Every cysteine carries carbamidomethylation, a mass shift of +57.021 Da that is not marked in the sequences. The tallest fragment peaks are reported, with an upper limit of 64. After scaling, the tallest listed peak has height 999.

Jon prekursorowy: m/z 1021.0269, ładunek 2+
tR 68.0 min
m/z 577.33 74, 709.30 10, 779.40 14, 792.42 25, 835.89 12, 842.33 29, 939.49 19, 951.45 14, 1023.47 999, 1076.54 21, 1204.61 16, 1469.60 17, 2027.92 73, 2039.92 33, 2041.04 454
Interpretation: KGNWVLTNVSYPGSDYIK
Assignment confidence: 0.45
Other possibilities: none in contention
Measured neutral mass: 2040.039 Da
Labelled peaks: 779.40 [y7]; 2041.04 [precursor]

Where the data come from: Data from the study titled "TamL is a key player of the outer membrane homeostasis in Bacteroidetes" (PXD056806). Material from Flavobacterium johnsoniae was analysed. Recorded for this sample: medium: CYE medium. Enzyme used for proteolysis: trypsin. MS/MS acquired on timsTOF Pro.